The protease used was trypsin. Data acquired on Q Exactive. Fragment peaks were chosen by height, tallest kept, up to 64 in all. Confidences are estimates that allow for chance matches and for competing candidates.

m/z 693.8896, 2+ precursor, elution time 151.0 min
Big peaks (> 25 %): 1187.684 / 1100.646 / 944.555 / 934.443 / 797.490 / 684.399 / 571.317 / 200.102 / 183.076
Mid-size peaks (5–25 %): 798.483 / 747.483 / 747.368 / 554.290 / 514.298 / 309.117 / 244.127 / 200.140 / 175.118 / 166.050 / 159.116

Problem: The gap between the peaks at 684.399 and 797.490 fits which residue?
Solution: The peaks are 113.091 apart, matching leucine or isoleucine (L/I) with residue mass 113.084.

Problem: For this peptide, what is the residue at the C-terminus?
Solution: Arginine, symbol R.

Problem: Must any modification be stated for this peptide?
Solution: Modifications to report: none.

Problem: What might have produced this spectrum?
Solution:
- AQSGVFLIGPLER, probability 99%

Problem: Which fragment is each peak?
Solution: y8 = 944.555, y5 = 571.317, y11 = 1187.684, y6 = 684.399, y7 = 797.490, b2 = 200.102, y10 = 1100.646, b2-17 = 183.076, int SGV = 244.127, y4 = 514.298, y1 = 175.118, y5-17 = 554.290

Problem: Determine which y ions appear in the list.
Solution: y1, y4, y5, y6, y7, y8, y10 and y11.

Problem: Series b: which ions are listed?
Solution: b2.